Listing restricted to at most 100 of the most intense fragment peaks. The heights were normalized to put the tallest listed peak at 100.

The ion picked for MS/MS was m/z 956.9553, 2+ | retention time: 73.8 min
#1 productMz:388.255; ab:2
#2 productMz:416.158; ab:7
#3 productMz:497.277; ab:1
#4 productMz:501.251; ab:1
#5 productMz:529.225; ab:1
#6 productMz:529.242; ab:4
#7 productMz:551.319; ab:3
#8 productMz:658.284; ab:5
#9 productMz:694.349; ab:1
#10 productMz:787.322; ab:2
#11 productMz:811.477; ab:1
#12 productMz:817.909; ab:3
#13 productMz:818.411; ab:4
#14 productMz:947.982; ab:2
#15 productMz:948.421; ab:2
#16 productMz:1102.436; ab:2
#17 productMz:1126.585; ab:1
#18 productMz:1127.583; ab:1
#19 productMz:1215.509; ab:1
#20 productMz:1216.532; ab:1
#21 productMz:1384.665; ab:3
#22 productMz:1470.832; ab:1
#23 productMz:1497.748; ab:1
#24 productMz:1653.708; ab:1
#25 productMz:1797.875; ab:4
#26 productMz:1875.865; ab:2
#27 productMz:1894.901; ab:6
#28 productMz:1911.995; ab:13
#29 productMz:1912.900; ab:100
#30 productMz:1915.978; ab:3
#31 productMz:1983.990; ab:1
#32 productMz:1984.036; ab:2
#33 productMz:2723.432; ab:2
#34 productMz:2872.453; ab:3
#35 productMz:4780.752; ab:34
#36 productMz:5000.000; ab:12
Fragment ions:
* 388.255 = y3 +QLK
* 551.319 = y4 +Y
* 811.477 = y6 +LF
* 1126.585 = y9 +GEE
* 1384.665 = y11 +EE
* 1497.748 = y12 +L
* 817.909 = y13^2+ +H
* 1797.875 = y14 +Y
* 416.158 = b3 +DYH
* 529.242 = b4 +L
* 658.284 = b5 +E
* 787.322 = b6 +E
* 1102.436 = b9 +GEE
* 1215.509 = b10 +L
* 1653.708 = b13 +FYQ
* 1912.900 = parent
* 818.411 = y13^2+ M+1
* 1127.583 = y9 M+1
Potential peptides:
- DYHLEEGEELFYQLK - firm
PTMs: none
Elemental formula: C88H125N19O29
Bond coverage: 11 of 14
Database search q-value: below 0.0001
Observed mass: 1911.896 Da
Stretches of unproven order: G7-E9, L14-K15

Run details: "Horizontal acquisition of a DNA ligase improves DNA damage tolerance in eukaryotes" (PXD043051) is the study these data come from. The sample analysed here came from Adineta vaga. Experimental condition: material: whole animal soluble protein extract. The protein sample was treated with trypsin for digestion. Instrument: timsTOF Pro.